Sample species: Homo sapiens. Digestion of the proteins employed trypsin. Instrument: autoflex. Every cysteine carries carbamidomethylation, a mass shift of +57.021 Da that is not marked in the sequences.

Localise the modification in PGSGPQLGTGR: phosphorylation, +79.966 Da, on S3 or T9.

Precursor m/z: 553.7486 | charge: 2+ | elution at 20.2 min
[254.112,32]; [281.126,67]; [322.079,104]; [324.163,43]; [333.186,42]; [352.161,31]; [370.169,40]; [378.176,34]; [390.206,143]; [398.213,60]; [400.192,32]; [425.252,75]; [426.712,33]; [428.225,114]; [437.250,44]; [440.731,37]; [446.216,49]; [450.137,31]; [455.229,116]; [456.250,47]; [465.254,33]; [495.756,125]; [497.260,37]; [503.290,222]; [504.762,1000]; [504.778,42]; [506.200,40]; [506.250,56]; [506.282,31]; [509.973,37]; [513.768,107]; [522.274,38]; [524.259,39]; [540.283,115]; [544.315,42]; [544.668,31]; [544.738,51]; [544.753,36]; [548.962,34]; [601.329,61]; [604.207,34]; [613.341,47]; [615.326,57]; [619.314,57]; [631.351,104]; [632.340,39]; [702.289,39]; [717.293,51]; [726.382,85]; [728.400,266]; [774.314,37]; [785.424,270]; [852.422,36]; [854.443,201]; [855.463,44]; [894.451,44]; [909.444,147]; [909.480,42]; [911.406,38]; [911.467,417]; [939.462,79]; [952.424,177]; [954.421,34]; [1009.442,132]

Compatible with y5 at 503.290, y7 at 728.400 and y8 at 785.424: S3. Not compatible: T9. The modification lies on S3, hence PGS(ph)GPQLGTGR.

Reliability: 99%
Matched peaks:
333.19 y3
390.21 y4
503.29 y5
631.35 y6
728.40 y7
785.42 y8
952.42 y9
1009.44 y10
322.08 b3
604.21 b6
717.29 b7
774.31 b8
613.34 y6-18
854.44 y9-98
911.47 y10-98
281.13 b4-98
378.18 b5-98
619.31 b7-98
504.76 precursor-98^2
544.75 precursor-18^2
450.14 internal S(ph)GPQ